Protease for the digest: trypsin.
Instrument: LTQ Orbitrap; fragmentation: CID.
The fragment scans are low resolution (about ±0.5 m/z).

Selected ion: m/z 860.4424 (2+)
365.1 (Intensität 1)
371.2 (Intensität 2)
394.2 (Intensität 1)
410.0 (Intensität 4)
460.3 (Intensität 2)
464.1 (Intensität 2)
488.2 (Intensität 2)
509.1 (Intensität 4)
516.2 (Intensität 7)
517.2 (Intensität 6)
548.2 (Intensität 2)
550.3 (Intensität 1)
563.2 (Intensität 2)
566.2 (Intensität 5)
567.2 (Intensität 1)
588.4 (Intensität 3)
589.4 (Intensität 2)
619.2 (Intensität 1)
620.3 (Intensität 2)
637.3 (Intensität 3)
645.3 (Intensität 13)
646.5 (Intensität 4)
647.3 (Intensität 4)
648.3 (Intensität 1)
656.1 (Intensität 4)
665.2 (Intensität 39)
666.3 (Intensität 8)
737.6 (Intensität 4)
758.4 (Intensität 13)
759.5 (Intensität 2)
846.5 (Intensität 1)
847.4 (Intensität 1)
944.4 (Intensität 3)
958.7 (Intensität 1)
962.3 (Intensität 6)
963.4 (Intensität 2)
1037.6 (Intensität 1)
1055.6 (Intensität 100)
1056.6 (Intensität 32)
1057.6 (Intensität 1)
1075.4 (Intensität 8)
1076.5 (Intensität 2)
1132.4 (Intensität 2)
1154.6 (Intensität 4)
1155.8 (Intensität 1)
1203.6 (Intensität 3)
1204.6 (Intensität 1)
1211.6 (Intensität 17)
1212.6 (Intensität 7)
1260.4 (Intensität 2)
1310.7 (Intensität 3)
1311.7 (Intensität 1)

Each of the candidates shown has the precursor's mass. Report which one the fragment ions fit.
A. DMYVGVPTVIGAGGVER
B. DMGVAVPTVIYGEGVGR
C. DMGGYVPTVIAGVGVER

A - DMYVGVPTVIGAGGVER. For the b and y ions, the match counts are 21 for A, 3 for B and 3 for C.

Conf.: 0.99
Annotated peaks:
b3+	410.0
b4+	509.1
y5+	517.2
b5+	566.2
b5+ M+1	567.2
y6+	588.4
a6+	637.3
y7+	645.3
b6-H2O+	647.3
b6-H2O+ M+1	648.3
y14++	656.1
b6+	665.2
b6+ M+1	666.3
y15++	737.6
y8+	758.4
y8+ M+1	759.5
b9-H2O+	944.4
b9+	962.3
b9+ M+1	963.4
y11+	1055.6
y11+ M+1	1056.6
b10+	1075.4
b10+ M+1	1076.5
y12+	1154.6
y12+ M+1	1155.8
b12+	1203.6
b12+ M+1	1204.6
y13+	1211.6
y13+ M+1	1212.6
y14+	1310.7
y14+ M+1	1311.7